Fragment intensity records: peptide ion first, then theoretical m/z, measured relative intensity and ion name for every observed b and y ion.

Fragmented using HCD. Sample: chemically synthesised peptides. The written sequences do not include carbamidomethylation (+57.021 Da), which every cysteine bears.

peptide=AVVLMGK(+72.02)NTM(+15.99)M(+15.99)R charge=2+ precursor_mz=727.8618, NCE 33
BEGIN PEAKS
m/z 171.113; abundance 64; ann b2
m/z 175.119; abundance 13; ann y1
m/z 270.181; abundance 100; ann b3
m/z 322.154; abundance 4; ann y2
m/z 383.265; abundance 22; ann b4
m/z 442.702; abundance 2; ann y6^2
m/z 469.190; abundance 5; ann y3
m/z 471.213; abundance 4; ann y7^2
m/z 514.306; abundance 2; ann b5
m/z 536.733; abundance 7; ann y8^2
m/z 570.237; abundance 8; ann y4
m/z 571.327; abundance 1; ann b6
m/z 593.275; abundance 4; ann y9^2
m/z 684.280; abundance 21; ann y5
m/z 771.443; abundance 1; ann b7
m/z 884.396; abundance 11; ann y6
m/z 941.418; abundance 61; ann y7
m/z 1072.458; abundance 45; ann y8
m/z 1185.542; abundance 17; ann y9
m/z 1280.605; abundance 1; ann b11
m/z 1284.611; abundance 6; ann y10
END PEAKS

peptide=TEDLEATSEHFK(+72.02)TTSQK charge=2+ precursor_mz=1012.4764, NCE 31
BEGIN PEAKS
m/z 147.113; abundance 46; ann y1
m/z 231.098; abundance 67; ann b2
m/z 275.171; abundance 35; ann y2
m/z 346.124; abundance 100; ann b3
m/z 362.203; abundance 54; ann y3
m/z 459.209; abundance 9; ann b4
m/z 463.251; abundance 21; ann y4
m/z 524.775; abundance 15; ann y8^2
m/z 564.299; abundance 79; ann y5
m/z 588.251; abundance 21; ann b5
m/z 589.296; abundance 5; ann y9^2
m/z 632.812; abundance 19; ann y10^2
m/z 764.415; abundance 22; ann y6
m/z 781.354; abundance 8; ann b13^2
m/z 839.918; abundance 22; ann y14^2
m/z 897.431; abundance 44; ann y15^2
m/z 911.483; abundance 32; ann y7
m/z 961.953; abundance 40; ann y16^2
m/z 1048.542; abundance 33; ann y8
m/z 1264.617; abundance 39; ann y10
m/z 1365.664; abundance 47; ann y11
m/z 1436.702; abundance 18; ann y12
m/z 1678.828; abundance 22; ann y14
m/z 1749.781; abundance 25; ann b15
END PEAKS

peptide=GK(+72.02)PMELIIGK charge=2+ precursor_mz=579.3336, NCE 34
BEGIN PEAKS
m/z 147.113; abundance 7; ann y1
m/z 204.134; abundance 16; ann y2
m/z 258.145; abundance 40; ann b2
m/z 317.218; abundance 18; ann y3
m/z 355.198; abundance 1; ann b3
m/z 430.302; abundance 14; ann y4
m/z 450.765; abundance 34; ann y8^2
m/z 486.238; abundance 1; ann b4
m/z 543.386; abundance 9; ann y5
m/z 672.429; abundance 17; ann y6
m/z 803.470; abundance 15; ann y7
m/z 900.522; abundance 100; ann y8
END PEAKS

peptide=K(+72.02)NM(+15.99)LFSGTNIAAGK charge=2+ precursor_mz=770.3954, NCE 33
BEGIN PEAKS
m/z 147.113; abundance 18; ann y1
m/z 204.134; abundance 53; ann y2
m/z 275.171; abundance 63; ann y3
m/z 315.166; abundance 100; ann b2
m/z 346.208; abundance 78; ann y4
m/z 459.293; abundance 17; ann y5
m/z 462.202; abundance 95; ann b3
m/z 573.336; abundance 15; ann y6
m/z 575.286; abundance 23; ann b4
m/z 674.383; abundance 13; ann y7
m/z 722.354; abundance 7; ann b5
m/z 731.405; abundance 40; ann y8
m/z 818.437; abundance 95; ann y9
m/z 866.408; abundance 3; ann b7
m/z 965.505; abundance 98; ann y10
m/z 1078.589; abundance 48; ann y11
m/z 1225.625; abundance 15; ann y12
m/z 1339.667; abundance 7; ann y13
END PEAKS

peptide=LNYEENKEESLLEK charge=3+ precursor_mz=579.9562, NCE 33
BEGIN PEAKS
m/z 147.113; abundance 66; ann y1
m/z 228.134; abundance 81; ann b2
m/z 276.155; abundance 62; ann y2
m/z 389.239; abundance 47; ann y3
m/z 391.198; abundance 7; ann b3
m/z 488.271; abundance 8; ann y8^2
m/z 502.324; abundance 10; ann y4
m/z 545.293; abundance 18; ann y9^2
m/z 589.356; abundance 41; ann y5
m/z 609.814; abundance 19; ann y10^2
m/z 674.336; abundance 38; ann y11^2
m/z 718.398; abundance 40; ann y6
m/z 755.867; abundance 100; ann y12^2
m/z 796.378; abundance 11; ann b13^2
m/z 812.889; abundance 72; ann y13^2
m/z 847.441; abundance 65; ann y7
m/z 975.536; abundance 24; ann y8
m/z 1089.579; abundance 28; ann y9
m/z 1218.621; abundance 28; ann y10
m/z 1236.538; abundance 11; ann b10
m/z 1347.664; abundance 17; ann y11
m/z 1349.622; abundance 4; ann b11
END PEAKS

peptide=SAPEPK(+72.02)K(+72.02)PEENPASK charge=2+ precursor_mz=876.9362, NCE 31
BEGIN PEAKS
m/z 147.113; abundance 5; ann y1
m/z 159.076; abundance 3; ann b2
m/z 234.145; abundance 9; ann y2
m/z 256.129; abundance 7; ann b3
m/z 305.182; abundance 2; ann y3
m/z 385.172; abundance 6; ann b4
m/z 402.235; abundance 16; ann y4
m/z 482.225; abundance 1; ann b5
m/z 490.258; abundance 1; ann b8^2
m/z 516.278; abundance 5; ann y5
m/z 536.269; abundance 1; ann y9^2
m/z 619.301; abundance 1; ann b10^2
m/z 636.328; abundance 3; ann y10^2
m/z 645.320; abundance 5; ann y6
m/z 682.341; abundance 1; ann b6
m/z 684.854; abundance 100; ann y11^2
m/z 749.375; abundance 3; ann y12^2
m/z 774.363; abundance 2; ann y7
m/z 797.902; abundance 30; ann y13^2
m/z 833.420; abundance 22; ann y14^2
m/z 871.416; abundance 61; ann y8
m/z 882.457; abundance 2; ann b7
m/z 1071.532; abundance 17; ann y9
m/z 1237.595; abundance 1; ann b10
m/z 1271.648; abundance 1; ann y10
m/z 1351.638; abundance 1; ann b11
m/z 1368.701; abundance 29; ann y11
m/z 1448.690; abundance 1; ann b12
m/z 1497.743; abundance 3; ann y12
m/z 1594.796; abundance 1; ann y13
END PEAKS

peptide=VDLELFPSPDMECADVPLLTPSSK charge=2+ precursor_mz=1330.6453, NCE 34
BEGIN PEAKS
m/z 147.113; abundance 18; ann y1
m/z 215.103; abundance 13; ann b2
m/z 234.145; abundance 11; ann y2
m/z 328.187; abundance 21; ann b3
m/z 418.230; abundance 96; ann y4
m/z 457.229; abundance 19; ann b4
m/z 519.277; abundance 31; ann y5
m/z 570.313; abundance 14; ann b5
m/z 632.361; abundance 12; ann y6
m/z 842.498; abundance 100; ann y8
m/z 941.567; abundance 11; ann y9
m/z 1287.661; abundance 11; ann y12
END PEAKS

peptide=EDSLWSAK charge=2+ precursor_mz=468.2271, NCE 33
BEGIN PEAKS
m/z 147.113; abundance 47; ann y1
m/z 218.150; abundance 31; ann y2
m/z 245.077; abundance 11; ann b2
m/z 305.182; abundance 82; ann y3
m/z 332.109; abundance 2; ann b3
m/z 491.261; abundance 100; ann y4
m/z 604.345; abundance 16; ann y5
m/z 691.377; abundance 25; ann y6
m/z 806.404; abundance 8; ann y7
END PEAKS